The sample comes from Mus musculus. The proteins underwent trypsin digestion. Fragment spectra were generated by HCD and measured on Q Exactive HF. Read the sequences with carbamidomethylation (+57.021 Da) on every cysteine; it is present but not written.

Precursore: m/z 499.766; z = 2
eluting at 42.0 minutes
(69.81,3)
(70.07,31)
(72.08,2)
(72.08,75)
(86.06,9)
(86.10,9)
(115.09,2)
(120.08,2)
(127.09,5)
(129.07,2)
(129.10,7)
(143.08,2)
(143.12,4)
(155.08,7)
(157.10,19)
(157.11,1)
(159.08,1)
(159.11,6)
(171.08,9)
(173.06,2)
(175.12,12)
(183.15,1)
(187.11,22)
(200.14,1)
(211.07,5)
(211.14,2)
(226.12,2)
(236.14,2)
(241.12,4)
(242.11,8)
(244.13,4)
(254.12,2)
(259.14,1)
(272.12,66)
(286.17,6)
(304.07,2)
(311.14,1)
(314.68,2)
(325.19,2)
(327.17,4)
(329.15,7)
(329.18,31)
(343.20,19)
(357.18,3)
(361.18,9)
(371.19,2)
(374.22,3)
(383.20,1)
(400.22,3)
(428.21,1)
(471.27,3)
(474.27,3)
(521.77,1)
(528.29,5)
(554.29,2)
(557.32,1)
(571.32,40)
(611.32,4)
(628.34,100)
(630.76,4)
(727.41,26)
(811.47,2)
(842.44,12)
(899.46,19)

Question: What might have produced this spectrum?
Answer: VGDVGPLGER - confident, 99%

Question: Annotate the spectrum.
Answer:
- 628.34: y6
- 72.08: Imm-V
- 272.12: b3
- 571.32: y5
- 70.07: Imm-P
- 727.41: y7
- 343.20: a4
- 157.10: b2
- 899.46: y9
- 842.44: y8
- 175.12: y1
- 86.10: Imm-L/I
- 361.18: y3
- 155.08: internal-GP
- 329.15: internal-GDVG
- 129.10: a2
- 286.17: y5(2+)
- 127.09: internal-GP-CO
- 244.13: a3
- 611.32: y6-NH3
- 474.27: y4
- 254.12: b3-H2O
- 554.29: y5-NH3
- 211.14: internal-PL
- 173.06: internal-GD
- 325.19: internal-GPLG
- 371.19: b4
- 314.68: y6(2+)
- 183.15: internal-PL-CO

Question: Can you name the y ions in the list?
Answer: y1, y3, y4, y5, y6, y7, y8 and y9.

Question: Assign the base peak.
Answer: It is y6 at m/z 628.34: the last 6 residues (GPLGER), charge 1+.

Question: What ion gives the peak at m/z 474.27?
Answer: Ion y4 is the peak at m/z 474.27: the last 4 residues (LGER), charge 1+.

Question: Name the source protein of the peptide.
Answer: Collagen type V alpha 3 chain (Col5a3, Q9JLI2), residues 924 to 933.